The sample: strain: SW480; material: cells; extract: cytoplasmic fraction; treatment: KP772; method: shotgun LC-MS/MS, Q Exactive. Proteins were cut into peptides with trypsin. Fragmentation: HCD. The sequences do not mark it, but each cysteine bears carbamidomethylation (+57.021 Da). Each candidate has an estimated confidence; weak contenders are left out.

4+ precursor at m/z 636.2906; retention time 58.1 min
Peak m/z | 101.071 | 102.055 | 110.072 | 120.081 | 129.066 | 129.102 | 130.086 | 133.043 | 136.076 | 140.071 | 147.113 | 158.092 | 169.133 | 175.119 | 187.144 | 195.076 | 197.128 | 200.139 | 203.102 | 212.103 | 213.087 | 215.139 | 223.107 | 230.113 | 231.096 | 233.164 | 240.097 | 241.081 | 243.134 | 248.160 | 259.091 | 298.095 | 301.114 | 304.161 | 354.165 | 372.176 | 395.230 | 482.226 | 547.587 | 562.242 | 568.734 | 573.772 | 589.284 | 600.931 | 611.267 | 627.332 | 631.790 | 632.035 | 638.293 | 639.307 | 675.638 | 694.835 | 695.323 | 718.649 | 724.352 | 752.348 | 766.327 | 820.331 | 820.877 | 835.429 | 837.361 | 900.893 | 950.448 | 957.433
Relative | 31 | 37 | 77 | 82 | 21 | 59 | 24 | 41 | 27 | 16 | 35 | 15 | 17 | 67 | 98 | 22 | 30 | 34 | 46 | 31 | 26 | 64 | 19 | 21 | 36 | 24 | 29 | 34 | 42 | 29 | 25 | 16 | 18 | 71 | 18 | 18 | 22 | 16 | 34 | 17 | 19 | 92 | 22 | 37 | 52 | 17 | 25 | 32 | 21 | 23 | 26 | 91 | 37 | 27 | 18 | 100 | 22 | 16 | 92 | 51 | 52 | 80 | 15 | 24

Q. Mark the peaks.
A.
ion	m/z
y(1) +R	175.12
y(2) +E	304.16
y(4) +EE	562.24
y(6) +EE	820.33
y(9)++ +ARV	573.77
y(10)++ +E	638.29
y(11)++ +L	694.84
y(12)++ +D	752.35
y(13)++ +H	820.88
y(13)+++	547.59
y(14)++ +C	900.89
y(14)+++	600.93
y(15)++ +I	957.43
y(1)-NH3	158.09
b(2)-H2O	240.10
b(2)-NH3	241.08
b(3)-NH3	354.17
b(4)-H2O	482.23
b(5)-H2O	611.27
b(6)-H2O	724.35
b(9)-H2O++	568.73
a(1)	101.07
a(2)	230.11
parent-H2O++++	631.79
parent-NH3++++	632.04
int. EL-CO	215.14
int. EE-CO	231.10
int. EL	243.13
int. EE	259.09
int. CH	298.10
int. ELE	372.18
imm(E)	102.06
imm(H)	110.07
imm(C(cam))	133.04

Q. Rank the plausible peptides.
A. QELEEICHDLEARVEEEEER, 99%